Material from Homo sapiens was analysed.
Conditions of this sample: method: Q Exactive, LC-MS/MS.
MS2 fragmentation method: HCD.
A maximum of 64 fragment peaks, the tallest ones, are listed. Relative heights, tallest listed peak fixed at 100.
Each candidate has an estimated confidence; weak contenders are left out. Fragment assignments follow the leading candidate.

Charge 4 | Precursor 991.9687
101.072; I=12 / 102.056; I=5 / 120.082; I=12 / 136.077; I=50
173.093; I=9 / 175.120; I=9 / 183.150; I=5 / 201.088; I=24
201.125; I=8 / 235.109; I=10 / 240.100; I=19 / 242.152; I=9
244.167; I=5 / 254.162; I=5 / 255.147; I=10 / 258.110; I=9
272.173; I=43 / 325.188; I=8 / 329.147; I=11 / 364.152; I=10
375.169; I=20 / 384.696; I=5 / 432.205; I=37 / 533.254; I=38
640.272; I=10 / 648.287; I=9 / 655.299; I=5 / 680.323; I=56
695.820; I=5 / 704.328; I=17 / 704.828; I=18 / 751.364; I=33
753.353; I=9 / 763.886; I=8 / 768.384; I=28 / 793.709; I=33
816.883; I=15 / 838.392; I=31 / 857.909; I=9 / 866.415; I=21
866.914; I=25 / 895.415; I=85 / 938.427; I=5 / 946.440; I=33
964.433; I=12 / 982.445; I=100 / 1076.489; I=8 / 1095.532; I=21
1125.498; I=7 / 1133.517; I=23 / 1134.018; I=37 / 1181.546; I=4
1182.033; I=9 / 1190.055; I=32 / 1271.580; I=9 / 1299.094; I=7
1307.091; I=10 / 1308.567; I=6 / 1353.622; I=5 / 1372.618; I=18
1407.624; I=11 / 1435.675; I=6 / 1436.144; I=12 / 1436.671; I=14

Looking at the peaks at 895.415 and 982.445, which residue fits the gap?
The peaks are 87.030 apart, matching serine (S) with residue mass 87.032.

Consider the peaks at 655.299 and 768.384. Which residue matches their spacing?
Peak-to-peak difference 113.085; matches leucine or isoleucine (L/I), residue mass 113.084.

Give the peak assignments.
101.072 imm. Q | 102.056 imm. E | 120.082 imm. F | 136.077 imm. Y | 173.093 internal-AE-28 | 175.120 y(1) | 201.088 internal-AE | 201.125 internal-SL | 235.109 internal-YA | 240.100 internal-EQ-18 | 242.152 internal-QL | 254.162 b(2) | 255.147 y(2)-17 | 258.110 internal-EQ | 272.173 y(2) | 325.188 internal-PQV | 329.147 internal-AEQ | 364.152 internal-YAE | 375.169 internal-PYN | 384.696 b(7)^2 | 432.205 y(3) | 533.254 y(4) | 640.272 internal-PEGQNN | 655.299 b(6) | 680.323 y(5) | 695.820 b(13)-17^2 | 704.328 b(13)^2 | 704.828 b(13)^2+i | 751.364 y(6) | 768.384 b(7) | 816.883 b(15)^2 | 838.392 y(7) | 857.909 b(16)-17^2 | 866.415 b(16)^2 | 866.914 b(16)^2+i | 895.415 y(8) | 946.440 b(17)^2 | 964.433 y(9)-18 | 982.445 y(9) | 1076.489 b(19)^2 | 1095.532 y(10) | 1133.517 b(20)^2 | 1134.018 b(20)^2+i | 1181.546 b(21)-17^2 | 1190.055 b(21)^2 | 1271.580 b(22)^2 | 1307.091 b(23)^2 | 1435.675 b(25)^2

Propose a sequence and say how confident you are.
PRC[Carbamidomethyl]PGSLPEGQNNPQVC[Carbamidomethyl]PYNLYAEQLSGSAFTC[Carbamidomethyl]PR
Confidence in the match: high, 99%
Other possibilities: nothing close